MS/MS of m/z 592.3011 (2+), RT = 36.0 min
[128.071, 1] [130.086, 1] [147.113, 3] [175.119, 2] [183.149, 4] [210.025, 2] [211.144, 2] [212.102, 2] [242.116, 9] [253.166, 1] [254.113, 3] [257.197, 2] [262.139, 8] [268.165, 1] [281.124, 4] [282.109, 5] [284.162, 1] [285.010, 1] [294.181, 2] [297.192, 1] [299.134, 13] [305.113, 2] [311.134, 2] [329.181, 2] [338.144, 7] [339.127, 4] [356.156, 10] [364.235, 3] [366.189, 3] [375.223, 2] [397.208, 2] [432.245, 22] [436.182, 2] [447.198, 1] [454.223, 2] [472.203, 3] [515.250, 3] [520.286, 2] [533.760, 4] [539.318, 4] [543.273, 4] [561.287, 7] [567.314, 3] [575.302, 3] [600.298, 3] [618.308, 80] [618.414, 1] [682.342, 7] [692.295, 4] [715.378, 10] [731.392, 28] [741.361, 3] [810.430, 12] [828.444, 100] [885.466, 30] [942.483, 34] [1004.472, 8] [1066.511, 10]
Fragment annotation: y(1) at 147.113 | y(2) at 262.139 | y(3) at 375.223 | y(4) at 432.245 | y(5) at 561.287 | y(6) at 618.308 | y(7) at 731.392 | y(8) at 828.444 | y(9) at 885.466 | y(10) at 942.483 | b(1) at 128.071 | b(2) at 242.116 | b(3) at 299.134 | b(4) at 356.156 | y(1)-NH3 at 130.086 | y(5)-H2O at 543.273 | y(6)-H2O at 600.298 | y(8)-H2O at 810.430 | b(3)-H2O at 281.124 | b(3)-NH3 at 282.109 | b(4)-H2O at 338.144 | b(4)-NH3 at 339.127 | b(5)-NH3 at 436.182 | internal-PL-CO at 183.149 | internal-PL at 211.144 | internal-GGP at 212.102 | internal-GPL at 268.165 | internal-PLGE at 397.208 | internal-PLGEGL at 567.314
Hits:
#1 [+27.9949]-VNGGPLGEGLDK, probability 0.85
Modified residues: formylation on the N-terminus
Chemical formula: C50H82N14O19
Theoretical neutral mass: 1182.5881 Da
Matched intensity: 82%
Species: Chlamydomonas reinhardtii
Neutral mass: 1182.588 Da

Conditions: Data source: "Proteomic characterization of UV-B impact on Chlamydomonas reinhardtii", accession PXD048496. This one is from Chlamydomonas reinhardtii. Sample conditions: material: cells, membrane-enriched pellet; treatment: UV-B; time: 16 h; medium: High Salt Medium. Protease used: trypsin. Note that the instrument was Q Exactive HF.